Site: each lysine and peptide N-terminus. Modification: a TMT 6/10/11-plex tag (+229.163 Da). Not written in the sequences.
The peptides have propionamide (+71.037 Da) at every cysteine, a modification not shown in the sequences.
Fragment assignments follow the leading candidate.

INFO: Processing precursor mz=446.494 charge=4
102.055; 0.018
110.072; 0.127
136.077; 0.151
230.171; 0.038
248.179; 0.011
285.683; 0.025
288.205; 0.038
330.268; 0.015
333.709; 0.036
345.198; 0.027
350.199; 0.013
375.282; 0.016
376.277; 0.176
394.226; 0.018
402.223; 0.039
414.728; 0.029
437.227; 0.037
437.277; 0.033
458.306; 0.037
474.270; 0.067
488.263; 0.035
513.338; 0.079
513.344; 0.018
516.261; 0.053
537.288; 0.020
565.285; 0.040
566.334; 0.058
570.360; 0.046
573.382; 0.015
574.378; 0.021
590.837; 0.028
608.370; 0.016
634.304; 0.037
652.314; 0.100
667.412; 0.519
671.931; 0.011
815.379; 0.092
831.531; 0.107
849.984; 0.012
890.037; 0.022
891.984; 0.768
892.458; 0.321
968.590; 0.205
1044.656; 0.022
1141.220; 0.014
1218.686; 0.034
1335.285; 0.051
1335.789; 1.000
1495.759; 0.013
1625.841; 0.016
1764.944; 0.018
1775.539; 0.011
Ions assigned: [(288.205, "y_2"), (474.270, "y_4"), (831.531, "y_5"), (968.590, "y_6"), (566.334, "y_7^2"), (1218.686, "y_8"), (345.198, "b_1"), (402.223, "b_2"), (565.285, "b_3"), (652.314, "b_4"), (815.379, "b_5"), (1495.759, "b_9"), (634.304, "b_4-18"), (537.288, "a_3"), (891.984, "p^2"), (102.055, "E immonium"), (110.072, "H immonium"), (136.077, "Y immonium"), (230.171, "cleaved tag")]
Rank 1: N[Deamidated]GYSYHKGELR
Probability: 0.99
Molecular formula: C74[13C]8H125N19[15N]2O23
Calculated monoisotopic mass: 1781.9466 Da
Cleavages seen: 8 of 10
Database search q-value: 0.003
Source protein: Contactin-1 (Cntn1, P12960)
Residues: 367-377
Stretches of unproven order: G8-E9, L10-R11

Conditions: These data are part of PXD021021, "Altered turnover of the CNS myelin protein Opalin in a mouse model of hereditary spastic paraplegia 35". The sample was taken from Mus musculus. Experimental condition: material: brain myelin; mixed conditions: wild type and FA2H knockout at 6, 13 and 17 months. The protease used was trypsin. Recorded on LTQ Orbitrap Velos. Note that fragments of known charge are reported as if singly charged.